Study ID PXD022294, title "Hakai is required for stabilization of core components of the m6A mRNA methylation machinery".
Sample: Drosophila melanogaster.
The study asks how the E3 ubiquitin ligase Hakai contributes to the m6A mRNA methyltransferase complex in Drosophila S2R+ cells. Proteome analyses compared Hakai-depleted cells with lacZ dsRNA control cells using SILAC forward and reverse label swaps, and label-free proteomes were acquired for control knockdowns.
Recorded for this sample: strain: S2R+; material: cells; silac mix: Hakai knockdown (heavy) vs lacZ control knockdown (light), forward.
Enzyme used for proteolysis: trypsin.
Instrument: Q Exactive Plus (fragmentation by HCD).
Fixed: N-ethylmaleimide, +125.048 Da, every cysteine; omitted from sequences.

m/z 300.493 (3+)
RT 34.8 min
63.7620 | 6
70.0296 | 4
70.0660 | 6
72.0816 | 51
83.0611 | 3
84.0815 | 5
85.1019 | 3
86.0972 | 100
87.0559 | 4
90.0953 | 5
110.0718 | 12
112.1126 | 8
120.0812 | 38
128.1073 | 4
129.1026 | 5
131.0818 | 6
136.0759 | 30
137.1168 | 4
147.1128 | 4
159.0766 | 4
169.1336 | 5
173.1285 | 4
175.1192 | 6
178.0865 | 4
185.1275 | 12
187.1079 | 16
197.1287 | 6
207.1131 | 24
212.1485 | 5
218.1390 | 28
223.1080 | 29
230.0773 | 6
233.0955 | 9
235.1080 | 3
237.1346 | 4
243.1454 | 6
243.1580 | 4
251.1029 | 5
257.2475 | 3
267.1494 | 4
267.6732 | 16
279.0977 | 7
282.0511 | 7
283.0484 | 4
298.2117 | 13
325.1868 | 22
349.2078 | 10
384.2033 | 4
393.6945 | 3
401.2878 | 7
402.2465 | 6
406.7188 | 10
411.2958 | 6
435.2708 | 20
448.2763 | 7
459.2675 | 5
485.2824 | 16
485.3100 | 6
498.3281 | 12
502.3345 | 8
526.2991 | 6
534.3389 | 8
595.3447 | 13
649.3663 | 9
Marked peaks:
immonium V 72.0816
immonium L/I 86.0972
immonium H 110.0718
immonium Y 136.0759
y1 185.1275
y3^2 218.1390
a2 223.1080
b2-H2O 233.0955
VH internal 237.1346
b2 251.1029
y4^2 267.6732
YD internal 279.0977
y2 298.2117
y5^2 325.1868
y6^2 406.7188
y3 435.2708
y4 534.3389
y5 649.3663
Match: SYDVHLR(+10) (firm, 99%)
Elemental formula: C33[13C]6H60N8[15N]4O12
Monoisotopic mass: 898.4536 Da
Intensity explained: 54%
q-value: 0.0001
Precursor neutral mass: 898.457 Da